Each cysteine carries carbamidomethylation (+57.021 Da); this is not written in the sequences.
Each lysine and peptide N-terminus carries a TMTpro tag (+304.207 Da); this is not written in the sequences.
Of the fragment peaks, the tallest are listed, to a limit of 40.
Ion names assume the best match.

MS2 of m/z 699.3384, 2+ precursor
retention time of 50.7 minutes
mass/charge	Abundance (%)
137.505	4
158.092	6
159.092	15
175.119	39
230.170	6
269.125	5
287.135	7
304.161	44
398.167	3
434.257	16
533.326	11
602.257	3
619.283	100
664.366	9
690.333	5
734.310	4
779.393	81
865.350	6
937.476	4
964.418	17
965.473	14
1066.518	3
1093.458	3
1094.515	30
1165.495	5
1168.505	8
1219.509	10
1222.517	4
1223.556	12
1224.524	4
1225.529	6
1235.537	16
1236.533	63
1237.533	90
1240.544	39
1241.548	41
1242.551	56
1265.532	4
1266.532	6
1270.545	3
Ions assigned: y4 = 619.283; b4 = 779.393; y2 = 304.161; y1 = 175.119; b6 = 1094.515; y7 = 964.418; b1 = 434.257; imm(W) = 159.092; b5 = 965.473; b7 = 1223.556; b2 = 533.326; b3 = 664.366; y2-NH3 = 287.135; y6 = 865.350; y1-NH3 = 158.092; precursor-H2O(2+) = 690.333; y5 = 734.310; a5 = 937.476; a6 = 1066.518; y4-NH3 = 602.257
Proposed peptide: EVMDWEER
Conf.: very high, 99%
Alternatives: none close
Elemental formula: C54[13C]7H93N13[15N]2O20S; Error: +0.4 ppm; Intensity explained: 53%; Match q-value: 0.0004; Observed mass: 1396.662 Da; Order taken from the database: none

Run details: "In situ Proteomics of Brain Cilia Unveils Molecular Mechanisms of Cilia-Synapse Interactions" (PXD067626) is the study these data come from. Sample: Mus musculus. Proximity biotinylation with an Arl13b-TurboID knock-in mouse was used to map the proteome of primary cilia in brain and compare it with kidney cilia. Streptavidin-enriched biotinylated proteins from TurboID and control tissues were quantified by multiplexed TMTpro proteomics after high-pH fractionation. Recorded for this sample: extract: streptavidin-enriched biotinylated proteins; fraction: fraction 2. Digested with trypsin. The spectra were recorded with HCD fragmentation.